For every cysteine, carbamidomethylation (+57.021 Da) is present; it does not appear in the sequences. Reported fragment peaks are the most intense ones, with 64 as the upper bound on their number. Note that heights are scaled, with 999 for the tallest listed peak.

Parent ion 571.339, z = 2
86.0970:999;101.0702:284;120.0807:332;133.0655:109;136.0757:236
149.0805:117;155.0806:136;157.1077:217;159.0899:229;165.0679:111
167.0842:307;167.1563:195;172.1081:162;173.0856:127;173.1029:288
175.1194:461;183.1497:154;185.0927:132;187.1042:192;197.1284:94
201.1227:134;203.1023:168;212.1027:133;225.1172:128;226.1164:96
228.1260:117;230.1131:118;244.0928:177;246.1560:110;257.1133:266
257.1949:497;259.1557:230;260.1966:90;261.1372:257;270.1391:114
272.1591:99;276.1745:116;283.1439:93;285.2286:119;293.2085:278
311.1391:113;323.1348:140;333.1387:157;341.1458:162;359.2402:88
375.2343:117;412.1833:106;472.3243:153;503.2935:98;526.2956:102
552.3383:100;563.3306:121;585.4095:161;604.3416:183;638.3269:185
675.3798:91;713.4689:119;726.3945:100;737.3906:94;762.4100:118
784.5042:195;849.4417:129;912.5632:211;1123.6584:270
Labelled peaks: 175.1194 = y1, 246.1560 = y2, 359.2402 = y3, 472.3243 = y4, 585.4095 = y5, 293.2085 = y5^2+, 713.4689 = y6, 784.5042 = y7, 912.5632 = y8, 230.1131 = b2, 157.1077 = y1-18, 212.1027 = b2-18, 341.1458 = b3-17, 412.1833 = b4-17, 101.0702 = a1, 86.0970 = L/I immonium
Best match: QTQAQILIAR
How sure: 0.99
Chemical formula: C49H88N16O15 | Calculated monoisotopic mass: 1140.6615 Da | Intensity explained: 33% | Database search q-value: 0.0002

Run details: Experimental condition: organism: Physcomitrella patens. Cleaved with trypsin. The instrument used was Q Exactive.